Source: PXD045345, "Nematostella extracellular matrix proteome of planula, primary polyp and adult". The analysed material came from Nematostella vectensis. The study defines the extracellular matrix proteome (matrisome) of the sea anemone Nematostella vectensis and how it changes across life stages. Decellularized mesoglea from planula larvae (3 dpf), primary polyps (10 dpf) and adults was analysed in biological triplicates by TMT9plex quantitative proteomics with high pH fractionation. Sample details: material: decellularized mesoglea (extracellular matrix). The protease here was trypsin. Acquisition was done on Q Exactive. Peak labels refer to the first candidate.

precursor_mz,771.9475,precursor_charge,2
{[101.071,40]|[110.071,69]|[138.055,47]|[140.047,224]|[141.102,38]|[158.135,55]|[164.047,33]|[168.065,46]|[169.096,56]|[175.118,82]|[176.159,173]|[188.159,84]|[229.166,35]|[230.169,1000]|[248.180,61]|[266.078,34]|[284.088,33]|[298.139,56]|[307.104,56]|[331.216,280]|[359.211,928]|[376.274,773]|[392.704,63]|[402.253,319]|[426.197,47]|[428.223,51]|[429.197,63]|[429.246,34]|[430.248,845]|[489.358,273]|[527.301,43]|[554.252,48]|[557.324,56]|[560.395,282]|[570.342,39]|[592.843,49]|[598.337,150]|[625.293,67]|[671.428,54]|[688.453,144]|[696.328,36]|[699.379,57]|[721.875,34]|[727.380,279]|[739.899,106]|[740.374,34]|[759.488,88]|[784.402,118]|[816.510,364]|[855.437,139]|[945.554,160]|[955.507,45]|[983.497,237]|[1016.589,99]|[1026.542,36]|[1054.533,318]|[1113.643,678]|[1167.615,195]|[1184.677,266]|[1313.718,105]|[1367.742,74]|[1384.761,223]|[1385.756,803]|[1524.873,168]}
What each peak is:
376.27,y1+ +K[TMT6plex]
489.36,y2+ +I
560.40,y3+ +A
688.45,y4+ +Q
759.49,y5+ +A
816.51,y6+ +G
945.55,y7+ +E
1016.59,y8+ +A
1113.64,y9+ +P
557.32,y9++
1184.68,y10+ +A
592.84,y10++
359.21,b1+ +[TMT6plex]-E
430.25,b2+ +A
527.30,b3+ +P
598.34,b4+ +A
727.38,b5+ +E
784.40,b6+ +G
855.44,b7+ +A
983.50,b8+ +Q
1054.53,b9+ +A
1167.62,b10+ +I
671.43,y4-NH3+
331.22,a1+
402.25,a2+
570.34,a4+
955.51,a8+
1026.54,a9+
141.10,int(AP-CO)
169.10,int(AP)
298.14,int(PAE)
426.20,int(PAEGA)
554.25,int(PAEGAQ)
101.07,Q immonium
230.17,tag ion
Best candidate: [TMT6plex]-EAPAEGAQAIK[TMT6plex] (very high, 99%)
Mods: a TMT 6/10/11-plex tag on the N-terminus and a TMT 6/10/11-plex tag on K11
Precursor mass error: -0.9 ppm
Explained intensity: 74%
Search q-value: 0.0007
Protein: RNA helicase (NEMVEDRAFT_v1g236766, A7RYW1)
Position in protein: 20-30
Observed mass: 1541.880 Da
Specificity: one end was not made by the enzyme